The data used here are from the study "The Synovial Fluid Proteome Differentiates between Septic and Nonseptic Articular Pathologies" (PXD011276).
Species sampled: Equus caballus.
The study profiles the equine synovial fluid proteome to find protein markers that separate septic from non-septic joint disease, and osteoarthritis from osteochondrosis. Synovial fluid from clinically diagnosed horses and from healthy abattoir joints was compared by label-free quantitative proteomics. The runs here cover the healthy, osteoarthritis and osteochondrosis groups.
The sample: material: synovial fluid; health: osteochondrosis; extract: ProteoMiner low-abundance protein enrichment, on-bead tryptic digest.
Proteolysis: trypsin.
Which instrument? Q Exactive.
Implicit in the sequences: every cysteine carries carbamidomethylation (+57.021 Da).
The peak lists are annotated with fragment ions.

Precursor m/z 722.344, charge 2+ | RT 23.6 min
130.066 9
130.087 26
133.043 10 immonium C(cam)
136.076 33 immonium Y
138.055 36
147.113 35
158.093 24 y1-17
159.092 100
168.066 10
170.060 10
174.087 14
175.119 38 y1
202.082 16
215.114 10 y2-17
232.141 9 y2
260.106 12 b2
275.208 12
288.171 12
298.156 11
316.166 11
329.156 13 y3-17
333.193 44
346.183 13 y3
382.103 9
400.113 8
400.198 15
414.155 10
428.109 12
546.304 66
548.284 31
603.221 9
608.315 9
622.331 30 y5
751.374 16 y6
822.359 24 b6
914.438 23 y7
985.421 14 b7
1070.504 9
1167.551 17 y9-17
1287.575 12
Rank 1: VCNRYEYLNGR (confidence 99%)
Modified residues: only the fixed ones; Bond coverage: 8 of 10; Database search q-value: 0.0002